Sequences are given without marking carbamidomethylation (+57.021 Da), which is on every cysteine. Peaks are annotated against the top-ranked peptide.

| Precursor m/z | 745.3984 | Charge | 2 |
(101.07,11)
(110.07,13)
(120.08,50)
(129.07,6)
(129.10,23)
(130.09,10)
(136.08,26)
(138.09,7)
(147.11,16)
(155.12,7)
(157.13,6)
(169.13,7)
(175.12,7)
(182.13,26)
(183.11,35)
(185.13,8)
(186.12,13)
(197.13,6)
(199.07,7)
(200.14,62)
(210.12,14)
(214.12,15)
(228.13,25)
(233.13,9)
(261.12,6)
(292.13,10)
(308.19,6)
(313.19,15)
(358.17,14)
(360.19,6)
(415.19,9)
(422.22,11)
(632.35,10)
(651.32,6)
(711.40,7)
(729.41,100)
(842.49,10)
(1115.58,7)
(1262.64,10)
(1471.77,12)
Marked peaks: 147.11 is y1 | 422.22 is y4 | 632.35 is y6 | 729.41 is y7 | 842.49 is y8 | 1115.58 is y11 | 1262.64 is y12 | 228.13 is b2 | 129.10 is y1-H2O | 130.09 is y1-NH3 | 711.40 is y7-H2O | 210.12 is b2-H2O | 358.17 is b3-NH3 | 415.19 is b4-NH3 | 101.07 is a1 | 200.14 is a2 | 292.13 is FGS internal | 308.19 is LPP internal | 120.08 is imm. F
Likeliest peptide: QVFGSELPPISSTK (0.99)
Monoisotopic mass: 1488.7824 Da; Error: -0.1 ppm; Share of listed intensity explained: 63%; Cleavages seen: 7 of 13; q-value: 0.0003; Neutral mass: 1488.782 Da

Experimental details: Cleaved with trypsin. Source instrument: Q Exactive. Peaks come from MaxQuant's processed lists, in which most multiply charged fragments are given as 1+.